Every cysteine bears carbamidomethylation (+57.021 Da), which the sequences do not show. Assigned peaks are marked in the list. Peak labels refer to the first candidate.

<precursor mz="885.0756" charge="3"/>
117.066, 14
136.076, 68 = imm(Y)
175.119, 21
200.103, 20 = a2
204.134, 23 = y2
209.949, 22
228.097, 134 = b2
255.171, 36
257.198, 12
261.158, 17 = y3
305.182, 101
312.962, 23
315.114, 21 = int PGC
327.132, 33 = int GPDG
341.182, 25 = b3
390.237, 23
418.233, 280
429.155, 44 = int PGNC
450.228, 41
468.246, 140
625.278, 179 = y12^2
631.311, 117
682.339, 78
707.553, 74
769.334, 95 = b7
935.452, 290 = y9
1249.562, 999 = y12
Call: (+27.99)-AQLPGNCPVGPDGLPGCPYNTQAGGK (doubtful)
Precursor neutral mass: 2652.205 Da

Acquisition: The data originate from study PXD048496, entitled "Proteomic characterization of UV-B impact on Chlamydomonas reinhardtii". The sample analysed here came from Chlamydomonas reinhardtii. Experimental condition: material: cells, membrane-enriched pellet; treatment: UV-B; time: 16 h; medium: High Salt Medium. The enzyme used for digestion was trypsin. Measured on Q Exactive HF.